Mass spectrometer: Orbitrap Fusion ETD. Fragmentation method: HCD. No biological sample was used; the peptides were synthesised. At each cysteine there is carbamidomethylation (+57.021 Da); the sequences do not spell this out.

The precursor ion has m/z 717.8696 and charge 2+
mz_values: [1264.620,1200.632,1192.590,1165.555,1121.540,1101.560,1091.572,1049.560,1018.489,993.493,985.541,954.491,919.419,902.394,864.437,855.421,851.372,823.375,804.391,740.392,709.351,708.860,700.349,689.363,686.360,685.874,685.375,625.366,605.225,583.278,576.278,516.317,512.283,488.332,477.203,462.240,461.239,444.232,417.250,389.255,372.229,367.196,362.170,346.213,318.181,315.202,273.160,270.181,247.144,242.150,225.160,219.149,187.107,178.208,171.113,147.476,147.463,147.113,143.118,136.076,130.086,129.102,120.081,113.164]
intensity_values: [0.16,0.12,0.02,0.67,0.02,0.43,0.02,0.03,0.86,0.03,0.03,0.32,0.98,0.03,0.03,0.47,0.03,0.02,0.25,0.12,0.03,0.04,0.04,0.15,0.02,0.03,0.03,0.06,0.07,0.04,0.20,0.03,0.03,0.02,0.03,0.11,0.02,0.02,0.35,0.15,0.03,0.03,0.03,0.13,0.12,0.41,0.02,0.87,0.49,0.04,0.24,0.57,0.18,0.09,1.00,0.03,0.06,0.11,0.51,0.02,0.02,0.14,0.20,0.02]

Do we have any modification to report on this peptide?
Yes, it carries oxidation on M10.

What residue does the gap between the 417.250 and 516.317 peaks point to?
The interval measures 99.067 and matches valine (V), residue mass 99.068.

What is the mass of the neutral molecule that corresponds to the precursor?
In daltons, 1433.725, from (m/z − 1.00728) × 2.

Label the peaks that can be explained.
[(147.113, "y1 +K"), (315.202, "y3 +PA"), (462.240, "y4 +M[Oxidation]"), (576.278, "y5 +N"), (689.363, "y6 +L"), (804.391, "y7 +D"), (919.419, "y8 +D"), (1018.489, "y9 +V"), (1165.555, "y10 +F"), (583.278, "y10^2"), (1264.620, "y11 +V"), (171.113, "b2 +AV"), (270.181, "b3 +V"), (417.250, "b4 +F"), (516.317, "b5 +V"), (129.102, "y1-H2O"), (130.086, "y1-NH3"), (444.232, "y4-H2O"), (512.283, "y5-CH4SO"), (625.366, "y6-CH4SO"), (740.392, "y7-CH4SO"), (855.421, "y8-CH4SO"), (902.394, "y8-NH3"), (954.491, "y9-CH4SO"), (1101.560, "y10-CH4SO"), (1200.632, "y11-CH4SO"), (143.118, "a2"), (389.255, "a4"), (685.874, "precursor-CH4SO^2"), (708.860, "precursor-H2O^2"), (709.351, "precursor-NH3^2"), (219.149, "internal VF-CO"), (247.144, "internal VF"), (346.213, "internal VVF"), (362.170, "internal FVD"), (461.239, "internal VFVD"), (477.203, "internal FVDD"), (120.081, "imm. F")]

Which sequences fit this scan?
#1 AVVFVDDLNM[Oxidation]PAK | 0.99

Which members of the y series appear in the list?
y1, y3, y4, y5, y6, y7, y8, y9, y10 and y11.